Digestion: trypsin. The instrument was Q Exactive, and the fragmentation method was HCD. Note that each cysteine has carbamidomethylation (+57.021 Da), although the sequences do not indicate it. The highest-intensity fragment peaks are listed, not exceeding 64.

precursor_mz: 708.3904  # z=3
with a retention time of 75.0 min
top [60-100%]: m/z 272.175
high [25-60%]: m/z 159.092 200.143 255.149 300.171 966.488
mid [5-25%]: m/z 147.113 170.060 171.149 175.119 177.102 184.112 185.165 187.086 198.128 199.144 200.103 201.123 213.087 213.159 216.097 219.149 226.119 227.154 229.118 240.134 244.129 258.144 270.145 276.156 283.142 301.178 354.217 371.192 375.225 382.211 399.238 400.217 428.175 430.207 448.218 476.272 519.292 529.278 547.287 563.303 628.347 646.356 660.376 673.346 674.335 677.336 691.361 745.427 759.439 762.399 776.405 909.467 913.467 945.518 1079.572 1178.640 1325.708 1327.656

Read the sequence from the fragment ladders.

With a charge of 3+, the precursor at m/z 708.3904 amounts to 2122.149 Da as a neutral molecule.

From the C-terminus, the y series, with water plus one proton (19.018) as its origin:
y1 147.113: +128.095 = K
y2 276.156: +129.043 = E
y3 375.225: +99.069 = V
y4 476.272: +101.047 = T
y5 563.303: +87.031 = S
y6 691.361: +128.058 = Q
y7 762.399: +71.038 = A
y8 909.467: +147.068 = F
y9 966.488: +57.021 = G
y10 1079.572: +113.084 = L/I
y11 1178.640: +99.068 = V
y12 1325.708: +147.068 = F
Delta (MH+ - last y): 797.45 = an unassigned stretch

From the N-terminus, the b series, with one proton (1.007) as its origin:
b2 300.171: +299.164 = a gap that could be L/I + W
b3 399.238: +99.067 = V
b? 945.518: +546.280 = an unassigned stretch

b 399.238 plus y 1325.708 differs from the neutral mass plus two protons by 399.22 = an unassigned stretch

Reading, N- to C-terminus: {299.164}V{399.22}FVLGFAQSTVEK (unresolved stretches are given as masses). Mass does not tell L from I, so L stands for either.

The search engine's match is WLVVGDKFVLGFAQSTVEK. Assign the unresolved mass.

Gap 299.164 -> WL (299.163)
Gap 399.22 -> VGDK (399.212)
Its calculated mass is 2122.146 Da, and the precursor gives 2122.149.

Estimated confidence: high
Peak assignments:
147.113  y1
159.092  W immonium
171.149  VV-CO internal
185.165  LV-CO internal
199.144  VV internal
200.103  AQ internal
201.123  TV internal
213.159  LV internal
216.097  QS internal
229.118  VE internal
244.129  DK internal
258.144  y2-H2O
272.175  a2
276.156  y2
300.171  b2
371.192  VVGD internal
375.225  y3
399.238  b3
400.217  VGDK internal
448.218  GDKF internal
476.272  y4
563.303  y5
673.346  y6-H2O
674.335  y6-NH3
691.361  y6
762.399  y7
776.405  y14-NH3^2+
909.467  y8
945.518  b8
966.488  y9
1079.572  y10
1178.640  y11
1325.708  y12